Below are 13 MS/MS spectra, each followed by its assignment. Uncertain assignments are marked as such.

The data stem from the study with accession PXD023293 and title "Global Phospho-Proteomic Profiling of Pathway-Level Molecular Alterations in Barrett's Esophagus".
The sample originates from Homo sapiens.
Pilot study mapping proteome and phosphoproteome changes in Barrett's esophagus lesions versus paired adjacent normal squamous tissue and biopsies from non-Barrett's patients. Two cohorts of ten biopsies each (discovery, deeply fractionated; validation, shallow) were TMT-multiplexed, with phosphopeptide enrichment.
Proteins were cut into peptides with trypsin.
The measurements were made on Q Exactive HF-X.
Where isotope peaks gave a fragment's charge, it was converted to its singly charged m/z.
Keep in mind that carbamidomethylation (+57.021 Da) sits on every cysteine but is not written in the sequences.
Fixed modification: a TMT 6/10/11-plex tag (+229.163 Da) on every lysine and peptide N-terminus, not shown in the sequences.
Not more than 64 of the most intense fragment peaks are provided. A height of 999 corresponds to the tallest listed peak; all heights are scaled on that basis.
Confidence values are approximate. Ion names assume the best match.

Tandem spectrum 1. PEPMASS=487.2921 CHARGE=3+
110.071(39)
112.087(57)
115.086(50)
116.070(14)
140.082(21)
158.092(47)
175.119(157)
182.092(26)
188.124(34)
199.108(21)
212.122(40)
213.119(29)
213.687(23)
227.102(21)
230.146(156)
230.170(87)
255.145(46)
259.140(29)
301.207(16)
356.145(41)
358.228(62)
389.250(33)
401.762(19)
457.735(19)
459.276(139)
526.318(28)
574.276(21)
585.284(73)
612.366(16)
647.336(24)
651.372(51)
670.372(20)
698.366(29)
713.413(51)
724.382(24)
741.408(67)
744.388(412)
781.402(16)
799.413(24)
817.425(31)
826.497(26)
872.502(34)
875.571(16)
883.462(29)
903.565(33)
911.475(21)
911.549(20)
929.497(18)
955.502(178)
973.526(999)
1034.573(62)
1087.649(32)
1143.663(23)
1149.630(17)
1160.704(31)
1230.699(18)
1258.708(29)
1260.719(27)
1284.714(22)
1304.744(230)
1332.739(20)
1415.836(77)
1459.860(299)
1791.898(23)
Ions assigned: 175.12 is y1 +R | 1143.66 is y8 | 401.76 is b3++ +SQK | 903.57 is b4 +T | 1087.65 is b6 +PS | 158.09 is y1-NH3 | 255.15 is y2-NH3 | 875.57 is a4 | 1459.86 is precursor | 112.09 is Imm-R-NH3 | 230.17 is whole tag
Best candidate: SQKTPSTPR - 0.80

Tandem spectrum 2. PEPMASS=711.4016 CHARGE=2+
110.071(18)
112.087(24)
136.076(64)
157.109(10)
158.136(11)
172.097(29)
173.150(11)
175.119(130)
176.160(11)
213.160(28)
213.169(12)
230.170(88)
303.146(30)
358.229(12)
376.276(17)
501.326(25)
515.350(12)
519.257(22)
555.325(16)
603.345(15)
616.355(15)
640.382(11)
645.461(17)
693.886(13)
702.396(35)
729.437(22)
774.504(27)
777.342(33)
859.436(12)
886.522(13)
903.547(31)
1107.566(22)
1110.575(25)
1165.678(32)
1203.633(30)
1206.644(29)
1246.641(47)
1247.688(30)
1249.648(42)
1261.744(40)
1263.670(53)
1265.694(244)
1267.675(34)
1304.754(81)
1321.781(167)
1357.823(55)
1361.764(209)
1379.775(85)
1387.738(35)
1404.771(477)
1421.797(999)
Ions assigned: none
Best candidate: no peptide assigned

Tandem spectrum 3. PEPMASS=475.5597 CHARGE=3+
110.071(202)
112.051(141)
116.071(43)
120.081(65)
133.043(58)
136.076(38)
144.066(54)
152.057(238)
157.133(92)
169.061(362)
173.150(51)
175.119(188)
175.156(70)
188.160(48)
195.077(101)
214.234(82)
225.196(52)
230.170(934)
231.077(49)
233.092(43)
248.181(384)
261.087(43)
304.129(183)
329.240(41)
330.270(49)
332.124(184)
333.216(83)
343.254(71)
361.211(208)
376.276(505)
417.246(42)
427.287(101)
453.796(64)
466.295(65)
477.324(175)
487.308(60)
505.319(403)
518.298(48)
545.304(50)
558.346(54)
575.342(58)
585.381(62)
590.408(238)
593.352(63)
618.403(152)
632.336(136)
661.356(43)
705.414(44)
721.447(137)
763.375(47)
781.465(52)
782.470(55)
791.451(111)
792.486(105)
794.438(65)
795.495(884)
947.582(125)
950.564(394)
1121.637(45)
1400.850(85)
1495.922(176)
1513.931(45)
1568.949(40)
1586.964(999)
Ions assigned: none
Best candidate: not identified

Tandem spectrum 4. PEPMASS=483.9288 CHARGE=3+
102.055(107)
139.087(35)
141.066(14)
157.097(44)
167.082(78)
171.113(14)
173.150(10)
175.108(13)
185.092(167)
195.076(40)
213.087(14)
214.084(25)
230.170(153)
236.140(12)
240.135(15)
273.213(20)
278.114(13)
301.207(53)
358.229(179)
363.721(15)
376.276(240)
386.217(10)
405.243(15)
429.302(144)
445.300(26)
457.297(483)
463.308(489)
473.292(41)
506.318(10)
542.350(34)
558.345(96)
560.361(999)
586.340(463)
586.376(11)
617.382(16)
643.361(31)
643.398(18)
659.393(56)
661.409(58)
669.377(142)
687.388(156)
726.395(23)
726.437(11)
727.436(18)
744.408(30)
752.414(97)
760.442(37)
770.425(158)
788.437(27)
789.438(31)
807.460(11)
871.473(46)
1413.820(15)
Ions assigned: none
Best candidate: unknown

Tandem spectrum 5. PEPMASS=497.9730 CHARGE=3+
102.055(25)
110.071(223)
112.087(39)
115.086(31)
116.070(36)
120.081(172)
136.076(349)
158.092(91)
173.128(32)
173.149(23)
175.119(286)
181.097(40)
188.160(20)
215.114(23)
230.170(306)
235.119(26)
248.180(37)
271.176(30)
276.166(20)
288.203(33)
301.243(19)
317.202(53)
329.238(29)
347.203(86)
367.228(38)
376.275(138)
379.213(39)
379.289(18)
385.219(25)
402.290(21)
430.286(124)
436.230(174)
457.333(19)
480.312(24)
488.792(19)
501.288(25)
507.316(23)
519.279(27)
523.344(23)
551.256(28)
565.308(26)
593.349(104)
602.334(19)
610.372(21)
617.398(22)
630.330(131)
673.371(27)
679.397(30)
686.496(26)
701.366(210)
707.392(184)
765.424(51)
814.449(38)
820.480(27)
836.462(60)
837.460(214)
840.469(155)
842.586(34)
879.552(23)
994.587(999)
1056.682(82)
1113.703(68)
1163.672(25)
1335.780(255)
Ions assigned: none
Best candidate: no confident match

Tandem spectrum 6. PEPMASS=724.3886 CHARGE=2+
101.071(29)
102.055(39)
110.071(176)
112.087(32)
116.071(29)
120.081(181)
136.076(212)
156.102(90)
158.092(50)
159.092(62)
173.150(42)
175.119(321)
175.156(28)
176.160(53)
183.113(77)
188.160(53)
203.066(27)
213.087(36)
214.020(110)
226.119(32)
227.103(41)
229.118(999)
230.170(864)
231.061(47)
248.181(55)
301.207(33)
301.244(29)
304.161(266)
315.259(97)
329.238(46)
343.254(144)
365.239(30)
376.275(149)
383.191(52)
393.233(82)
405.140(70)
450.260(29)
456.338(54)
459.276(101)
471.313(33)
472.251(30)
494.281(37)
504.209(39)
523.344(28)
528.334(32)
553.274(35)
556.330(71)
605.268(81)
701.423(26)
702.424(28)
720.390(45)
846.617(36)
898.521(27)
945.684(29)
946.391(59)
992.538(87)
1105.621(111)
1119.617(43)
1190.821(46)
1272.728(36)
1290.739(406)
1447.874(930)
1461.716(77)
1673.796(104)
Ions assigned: none
Best candidate: unassigned

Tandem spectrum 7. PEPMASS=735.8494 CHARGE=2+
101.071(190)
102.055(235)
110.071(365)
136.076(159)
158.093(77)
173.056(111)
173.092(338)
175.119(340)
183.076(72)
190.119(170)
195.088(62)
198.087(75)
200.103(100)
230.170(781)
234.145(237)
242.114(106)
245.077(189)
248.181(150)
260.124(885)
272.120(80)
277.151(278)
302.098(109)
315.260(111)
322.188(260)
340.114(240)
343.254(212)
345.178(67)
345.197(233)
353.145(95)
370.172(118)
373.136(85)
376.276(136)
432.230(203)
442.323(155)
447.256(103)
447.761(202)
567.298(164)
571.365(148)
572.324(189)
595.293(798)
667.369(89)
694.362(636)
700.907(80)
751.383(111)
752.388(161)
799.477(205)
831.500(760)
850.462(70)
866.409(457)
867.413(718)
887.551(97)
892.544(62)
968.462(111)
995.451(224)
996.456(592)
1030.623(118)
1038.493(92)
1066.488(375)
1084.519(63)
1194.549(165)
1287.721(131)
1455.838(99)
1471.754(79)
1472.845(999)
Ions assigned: none
Best candidate: no peptide assigned

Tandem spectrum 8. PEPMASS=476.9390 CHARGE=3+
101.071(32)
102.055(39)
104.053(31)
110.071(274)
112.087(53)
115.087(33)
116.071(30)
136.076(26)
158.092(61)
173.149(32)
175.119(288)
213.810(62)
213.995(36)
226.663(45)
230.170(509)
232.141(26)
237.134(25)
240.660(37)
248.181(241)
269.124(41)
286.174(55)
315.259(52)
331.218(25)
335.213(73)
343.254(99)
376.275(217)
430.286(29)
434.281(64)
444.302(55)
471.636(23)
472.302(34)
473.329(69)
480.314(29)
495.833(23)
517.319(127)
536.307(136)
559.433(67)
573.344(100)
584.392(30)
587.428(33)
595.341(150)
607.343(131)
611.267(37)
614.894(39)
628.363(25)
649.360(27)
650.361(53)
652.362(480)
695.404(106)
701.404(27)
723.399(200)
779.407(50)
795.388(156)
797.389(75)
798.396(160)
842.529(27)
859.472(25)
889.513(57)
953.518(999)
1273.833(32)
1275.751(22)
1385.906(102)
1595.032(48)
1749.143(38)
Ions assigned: 376.28 is y1 +K | 536.31 is y2 +C | 607.34 is y3 +A | 343.25 is b1 +L | 480.31 is b2 +H | 240.66 is b2++ | 595.34 is b3 +D | 652.36 is b4 +G | 723.40 is b5 +A | 315.26 is a1 | 695.40 is a5 | 110.07 is Imm-H | 230.17 is whole tag
Best candidate: LHDGAVACK - 0.99
Precursor mass error: -0.6 ppm; Backbone bonds with an ion: 8 of 8; Protein match: Laminin subunit beta-4 (LAMB4, A4D0S4); Residues: 762-770; Taxon: Homo sapiens

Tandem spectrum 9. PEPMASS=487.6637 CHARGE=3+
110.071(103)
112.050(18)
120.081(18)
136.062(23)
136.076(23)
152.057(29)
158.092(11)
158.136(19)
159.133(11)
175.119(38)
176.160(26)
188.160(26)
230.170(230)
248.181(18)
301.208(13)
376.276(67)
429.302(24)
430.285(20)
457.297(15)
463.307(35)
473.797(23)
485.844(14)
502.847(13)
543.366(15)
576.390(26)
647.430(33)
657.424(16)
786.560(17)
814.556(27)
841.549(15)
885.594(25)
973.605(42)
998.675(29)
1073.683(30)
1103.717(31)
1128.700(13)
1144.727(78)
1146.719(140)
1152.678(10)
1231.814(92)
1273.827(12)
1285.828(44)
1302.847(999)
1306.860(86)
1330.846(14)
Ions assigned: 376.28 is y1 +K | 463.31 is y2 +S | 576.39 is y3 +L | 647.43 is y4 +A | 502.85 is y5++ +K | 457.30 is b3 +GGL | 814.56 is b4 +K | 885.59 is b5 +A | 998.68 is b6 +L | 429.30 is a3 | 786.56 is a4 | 230.17 is whole tag
Best candidate: GGLKALSK - 0.90
Precursor mass error: -0.1 ppm; Backbone bonds with an ion: 5 of 7; Protein match: Ras GTPase-activating-like protein IQGAP1 (IQGAP1, P46940); Residues: 956-963; Taxon: Homo sapiens

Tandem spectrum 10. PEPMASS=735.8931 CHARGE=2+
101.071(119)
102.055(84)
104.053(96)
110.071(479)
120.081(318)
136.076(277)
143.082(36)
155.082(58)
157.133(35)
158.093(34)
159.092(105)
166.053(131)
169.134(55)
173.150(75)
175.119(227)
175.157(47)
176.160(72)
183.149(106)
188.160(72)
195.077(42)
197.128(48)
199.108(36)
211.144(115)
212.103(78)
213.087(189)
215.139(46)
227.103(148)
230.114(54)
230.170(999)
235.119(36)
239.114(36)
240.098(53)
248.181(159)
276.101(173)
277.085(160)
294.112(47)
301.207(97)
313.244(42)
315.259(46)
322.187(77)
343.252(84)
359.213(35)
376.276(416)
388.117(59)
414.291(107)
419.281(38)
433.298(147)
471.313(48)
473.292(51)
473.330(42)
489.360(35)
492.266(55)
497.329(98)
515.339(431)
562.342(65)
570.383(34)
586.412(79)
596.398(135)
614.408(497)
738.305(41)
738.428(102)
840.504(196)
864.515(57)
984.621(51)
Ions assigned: none
Best candidate: not identified

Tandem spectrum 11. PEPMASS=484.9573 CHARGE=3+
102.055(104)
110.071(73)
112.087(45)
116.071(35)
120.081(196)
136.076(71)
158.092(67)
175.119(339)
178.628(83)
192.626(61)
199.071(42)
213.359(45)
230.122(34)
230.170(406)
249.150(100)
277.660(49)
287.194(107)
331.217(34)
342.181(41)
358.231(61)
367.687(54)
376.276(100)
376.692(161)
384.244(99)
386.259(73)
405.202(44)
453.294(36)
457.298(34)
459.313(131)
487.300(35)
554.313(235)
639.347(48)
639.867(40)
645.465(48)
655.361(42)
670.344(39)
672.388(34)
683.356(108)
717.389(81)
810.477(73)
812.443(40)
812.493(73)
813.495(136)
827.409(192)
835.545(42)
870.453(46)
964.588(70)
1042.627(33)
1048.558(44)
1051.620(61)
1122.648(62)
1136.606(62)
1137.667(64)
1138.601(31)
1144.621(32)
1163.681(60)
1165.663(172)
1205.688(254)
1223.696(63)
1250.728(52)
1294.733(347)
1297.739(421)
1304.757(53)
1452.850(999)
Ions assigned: 175.12 is y1 +R | 1122.65 is y7 | 331.22 is b1 +T | 835.55 is b3 +FK | 964.59 is b4 +E | 1051.62 is b5 +S | 1165.66 is b6 +N | 158.09 is y1-NH3 | 1137.67 is a6 | 1452.85 is precursor | 102.06 is Imm-E | 112.09 is Imm-R-NH3 | 120.08 is Imm-F | 230.17 is whole tag
Best candidate: TFKESNLR - 0.80

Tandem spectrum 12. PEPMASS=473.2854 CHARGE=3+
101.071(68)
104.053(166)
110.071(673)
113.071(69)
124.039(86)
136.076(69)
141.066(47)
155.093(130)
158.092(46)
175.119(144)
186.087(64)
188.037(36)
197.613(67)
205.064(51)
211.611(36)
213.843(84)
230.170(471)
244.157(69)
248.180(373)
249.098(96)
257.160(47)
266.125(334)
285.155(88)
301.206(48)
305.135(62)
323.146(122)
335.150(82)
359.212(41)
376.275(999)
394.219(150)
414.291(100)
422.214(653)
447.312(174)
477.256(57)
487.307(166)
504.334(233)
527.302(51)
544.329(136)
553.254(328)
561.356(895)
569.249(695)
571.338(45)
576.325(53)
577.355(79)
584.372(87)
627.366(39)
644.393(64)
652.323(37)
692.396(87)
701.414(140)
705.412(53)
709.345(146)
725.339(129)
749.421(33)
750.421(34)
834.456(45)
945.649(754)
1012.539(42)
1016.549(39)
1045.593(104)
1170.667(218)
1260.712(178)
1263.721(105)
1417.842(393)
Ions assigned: none
Best candidate: no confident match

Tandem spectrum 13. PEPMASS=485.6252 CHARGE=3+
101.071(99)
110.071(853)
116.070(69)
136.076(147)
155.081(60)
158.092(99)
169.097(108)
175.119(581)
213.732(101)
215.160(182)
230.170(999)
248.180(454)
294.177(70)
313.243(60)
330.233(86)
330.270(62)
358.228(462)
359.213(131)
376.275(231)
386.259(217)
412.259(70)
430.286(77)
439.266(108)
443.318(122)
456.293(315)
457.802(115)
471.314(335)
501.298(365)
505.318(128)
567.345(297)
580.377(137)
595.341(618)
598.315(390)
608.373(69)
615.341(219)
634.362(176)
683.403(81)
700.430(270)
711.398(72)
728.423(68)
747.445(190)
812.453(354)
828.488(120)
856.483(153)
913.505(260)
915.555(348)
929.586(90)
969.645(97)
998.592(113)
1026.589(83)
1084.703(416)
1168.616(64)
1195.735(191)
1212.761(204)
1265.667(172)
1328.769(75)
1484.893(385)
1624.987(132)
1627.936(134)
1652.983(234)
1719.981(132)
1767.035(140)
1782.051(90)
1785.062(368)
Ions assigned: 376.28 is y1 +K | 505.32 is y2 +E | 634.36 is y3 +E | 747.45 is y4 +L | 359.21 is b1 +E | 595.34 is b3 +VH | 430.29 is a2 | 567.35 is a3 | 110.07 is Imm-H | 230.17 is whole tag
Best candidate: EVHILEEK - 0.85
Precursor mass error: -0.6 ppm; Backbone bonds with an ion: 6 of 7; Protein match: Golgin subfamily A member 4 (GOLGA4, Q13439); Residues: 1687-1694; Taxon: Homo sapiens